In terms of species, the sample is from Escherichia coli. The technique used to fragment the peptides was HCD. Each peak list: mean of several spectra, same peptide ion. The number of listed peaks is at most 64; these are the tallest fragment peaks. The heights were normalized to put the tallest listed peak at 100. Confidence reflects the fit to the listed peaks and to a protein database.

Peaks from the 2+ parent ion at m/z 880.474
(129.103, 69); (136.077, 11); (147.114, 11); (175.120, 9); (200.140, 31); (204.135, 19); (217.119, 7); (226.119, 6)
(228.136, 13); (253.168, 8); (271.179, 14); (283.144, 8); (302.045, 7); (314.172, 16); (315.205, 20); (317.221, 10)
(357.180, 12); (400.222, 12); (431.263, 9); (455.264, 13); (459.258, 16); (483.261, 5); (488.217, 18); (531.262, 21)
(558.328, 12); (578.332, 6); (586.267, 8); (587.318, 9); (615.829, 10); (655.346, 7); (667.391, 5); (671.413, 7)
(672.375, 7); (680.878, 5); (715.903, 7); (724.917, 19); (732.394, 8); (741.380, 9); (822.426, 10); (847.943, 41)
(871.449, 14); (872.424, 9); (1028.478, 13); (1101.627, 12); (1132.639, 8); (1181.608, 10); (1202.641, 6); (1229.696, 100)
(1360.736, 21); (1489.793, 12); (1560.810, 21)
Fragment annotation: y1 +K (147.11), y3 +PA (315.21), y5 +GS (459.26), y6 +V (558.33), y7 +I (671.41), y11 (1132.64), y12 +P (1229.70), y13 +M (1360.74), y13++ (680.88), y14 +E (1489.79), y15 +A (1560.81), b2 +AK (200.14), b3 +A (271.18), b4 +E (400.22), b5 +M (531.26), b11 (1202.64), y1-H2O (129.10), b3-H2O (253.17), int(PAN) (283.14), int(PANYLI) (672.38), Imm-Y (136.08)
Best candidate: AKAEMPANYLIVGSPAK
Confidence: 99%
Calculated mass: 1758.9338 Da; Backbone bonds with an ion: 10 of 16; Species: Escherichia coli; Residues whose order the peaks leave open: A1-K2, A7-L10, G13-S14, P15-A16